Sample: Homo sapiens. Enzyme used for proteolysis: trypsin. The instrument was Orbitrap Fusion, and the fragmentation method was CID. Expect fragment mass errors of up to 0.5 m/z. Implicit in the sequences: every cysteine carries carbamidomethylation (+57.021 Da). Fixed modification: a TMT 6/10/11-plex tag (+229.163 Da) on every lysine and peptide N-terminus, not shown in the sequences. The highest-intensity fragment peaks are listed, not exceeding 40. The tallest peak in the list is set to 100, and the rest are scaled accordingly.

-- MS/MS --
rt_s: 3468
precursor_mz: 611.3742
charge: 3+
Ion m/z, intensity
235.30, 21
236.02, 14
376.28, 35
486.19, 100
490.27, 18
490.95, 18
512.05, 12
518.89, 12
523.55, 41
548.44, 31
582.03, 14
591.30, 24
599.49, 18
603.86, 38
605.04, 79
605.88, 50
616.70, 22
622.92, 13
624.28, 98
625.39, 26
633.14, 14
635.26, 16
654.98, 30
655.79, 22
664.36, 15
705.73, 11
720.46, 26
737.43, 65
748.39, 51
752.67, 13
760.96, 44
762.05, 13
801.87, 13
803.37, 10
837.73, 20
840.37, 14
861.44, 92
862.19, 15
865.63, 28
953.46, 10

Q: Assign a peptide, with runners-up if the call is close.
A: IYELLPHITFK
Est. probability: 99%

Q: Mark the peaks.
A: [(376.28, "y1+"), (624.28, "y3+"), (737.43, "y4+"), (486.19, "y6++"), (599.49, "y8++"), (664.36, "y9++"), (635.26, "b3+"), (748.39, "b4+"), (861.44, "b5+"), (548.44, "b7++"), (605.04, "b8++"), (625.39, "y3+ 13C")]